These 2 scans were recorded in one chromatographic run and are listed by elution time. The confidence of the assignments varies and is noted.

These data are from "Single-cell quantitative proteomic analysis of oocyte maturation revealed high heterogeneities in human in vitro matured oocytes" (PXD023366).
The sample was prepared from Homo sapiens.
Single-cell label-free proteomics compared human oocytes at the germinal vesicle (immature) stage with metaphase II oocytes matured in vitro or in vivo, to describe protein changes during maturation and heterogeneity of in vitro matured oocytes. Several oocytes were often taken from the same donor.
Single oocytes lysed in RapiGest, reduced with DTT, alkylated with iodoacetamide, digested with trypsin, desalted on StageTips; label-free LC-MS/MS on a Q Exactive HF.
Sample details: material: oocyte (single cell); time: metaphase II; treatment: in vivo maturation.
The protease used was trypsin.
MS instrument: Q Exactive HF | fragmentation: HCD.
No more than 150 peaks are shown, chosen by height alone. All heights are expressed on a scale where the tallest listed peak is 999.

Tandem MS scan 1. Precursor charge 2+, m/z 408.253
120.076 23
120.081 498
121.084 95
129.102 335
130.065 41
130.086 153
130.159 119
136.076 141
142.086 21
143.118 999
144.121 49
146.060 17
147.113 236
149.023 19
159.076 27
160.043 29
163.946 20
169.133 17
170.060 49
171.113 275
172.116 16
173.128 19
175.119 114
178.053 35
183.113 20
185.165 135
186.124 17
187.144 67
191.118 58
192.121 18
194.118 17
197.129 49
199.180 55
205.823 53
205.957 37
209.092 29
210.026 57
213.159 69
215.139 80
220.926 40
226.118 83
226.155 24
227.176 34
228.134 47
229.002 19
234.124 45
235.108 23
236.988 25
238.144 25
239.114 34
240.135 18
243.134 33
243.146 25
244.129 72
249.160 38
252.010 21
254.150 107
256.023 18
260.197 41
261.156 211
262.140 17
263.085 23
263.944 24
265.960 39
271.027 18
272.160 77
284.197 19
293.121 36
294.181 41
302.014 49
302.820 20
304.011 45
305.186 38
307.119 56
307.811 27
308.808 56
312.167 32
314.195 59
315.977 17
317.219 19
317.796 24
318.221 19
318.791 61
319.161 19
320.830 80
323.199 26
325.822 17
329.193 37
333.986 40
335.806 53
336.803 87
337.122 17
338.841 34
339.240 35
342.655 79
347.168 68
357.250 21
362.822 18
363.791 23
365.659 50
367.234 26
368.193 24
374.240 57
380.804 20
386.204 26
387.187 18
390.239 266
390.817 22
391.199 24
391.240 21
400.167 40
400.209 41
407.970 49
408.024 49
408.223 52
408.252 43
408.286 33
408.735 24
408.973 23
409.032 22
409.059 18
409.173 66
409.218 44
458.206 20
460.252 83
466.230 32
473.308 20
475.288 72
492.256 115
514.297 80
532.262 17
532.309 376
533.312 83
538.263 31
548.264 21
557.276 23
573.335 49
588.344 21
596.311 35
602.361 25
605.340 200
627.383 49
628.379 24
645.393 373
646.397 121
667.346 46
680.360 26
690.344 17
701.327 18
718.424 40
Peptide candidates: {"GILGTLNK": 0.95}
Modified residues: none; Calculated mass: 814.4913 Da; Residues whose order the peaks leave open: G1-I2
Peaks accounted for: 129.10 y1-18, 130.09 y1-17, 143.12 a2, 144.12 a2+i, 147.11 y1, 171.11 b2, 172.12 b2+i, 238.14 y4^2, 243.15 y2-18, 244.13 y2-17, 254.15 int. LGT-18, 261.16 y2, 272.16 int. LGT, 284.20 b3, 314.20 y6-18^2, 323.20 y6^2, 374.24 y3, 386.20 int. GTLN, 408.25 prec^2, 475.29 y4, 514.30 y5-18, 532.31 y5, 533.31 y5+i, 627.38 y6-18, 645.39 y6, 646.40 y6+i

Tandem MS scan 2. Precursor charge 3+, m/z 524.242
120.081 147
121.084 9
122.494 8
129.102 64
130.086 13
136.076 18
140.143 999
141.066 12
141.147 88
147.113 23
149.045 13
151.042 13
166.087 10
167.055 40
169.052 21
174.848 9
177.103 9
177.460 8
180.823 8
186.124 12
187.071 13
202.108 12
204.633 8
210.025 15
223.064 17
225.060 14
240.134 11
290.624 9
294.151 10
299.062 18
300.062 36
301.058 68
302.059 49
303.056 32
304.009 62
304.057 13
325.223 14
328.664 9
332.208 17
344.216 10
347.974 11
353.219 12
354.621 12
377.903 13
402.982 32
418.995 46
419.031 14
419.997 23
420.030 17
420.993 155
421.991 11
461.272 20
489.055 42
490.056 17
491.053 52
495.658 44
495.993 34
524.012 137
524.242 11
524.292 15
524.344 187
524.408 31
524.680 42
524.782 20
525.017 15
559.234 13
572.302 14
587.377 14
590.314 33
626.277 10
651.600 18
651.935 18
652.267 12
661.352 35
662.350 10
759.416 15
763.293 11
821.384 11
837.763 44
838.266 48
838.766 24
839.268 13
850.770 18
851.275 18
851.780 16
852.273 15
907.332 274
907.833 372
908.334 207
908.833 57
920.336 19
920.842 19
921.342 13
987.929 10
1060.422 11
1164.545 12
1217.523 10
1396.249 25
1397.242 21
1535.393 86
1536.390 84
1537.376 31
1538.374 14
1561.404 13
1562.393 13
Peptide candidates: unassigned